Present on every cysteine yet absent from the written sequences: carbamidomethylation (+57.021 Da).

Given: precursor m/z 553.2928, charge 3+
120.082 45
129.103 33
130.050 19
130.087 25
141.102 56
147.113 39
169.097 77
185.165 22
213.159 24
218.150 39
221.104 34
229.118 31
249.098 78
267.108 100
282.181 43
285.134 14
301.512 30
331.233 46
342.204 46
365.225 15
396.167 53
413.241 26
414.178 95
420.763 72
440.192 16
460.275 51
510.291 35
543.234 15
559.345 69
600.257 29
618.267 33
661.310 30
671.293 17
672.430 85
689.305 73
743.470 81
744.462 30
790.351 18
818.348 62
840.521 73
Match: EHFFGAEPALVELAK
Confidence in the match: 99%
Not ruled out: n/a
Elemental formula: C78H116N18O22
Monoisotopic mass: 1656.8512 Da
Precursor error: +3.3 ppm
Cleavages seen: 12 of 14
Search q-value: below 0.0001
Residues whose order the peaks leave open: E1-H2, F4-G5
Assigned peaks:
120.082 45 imm F
129.103 33 y1-H2O
130.050 19 none
130.087 25 y1-NH3
141.102 56 internal PA-CO
147.113 39 y1
169.097 77 internal PA
185.165 22 internal LV-CO
213.159 24 internal LV
218.150 39 y2
221.104 34 none
229.118 31 internal VE
249.098 78 b2-H2O
267.108 100 b2
282.181 43 internal PAL
285.134 14 internal HF
301.512 30 none
331.233 46 y3
342.204 46 internal LVE
365.225 15 none
396.167 53 b3-H2O
413.241 26 internal ALVE
414.178 95 b3
420.763 72 y8++
440.192 16 none
460.275 51 y4
510.291 35 internal PALVE
543.234 15 b4-H2O
559.345 69 y5
600.257 29 b5-H2O
618.267 33 b5
661.310 30 a6
671.293 17 b6-H2O
672.430 85 y6
689.305 73 b6
743.470 81 y7
744.462 30 none
790.351 18 a7
818.348 62 b7
840.521 73 y8

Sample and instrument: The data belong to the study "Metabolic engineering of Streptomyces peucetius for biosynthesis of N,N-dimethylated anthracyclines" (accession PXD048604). The sample was taken from Streptomyces peucetius subsp. caesius. Digestion protease: trypsin. Acquisition: HCD on Q Exactive HF.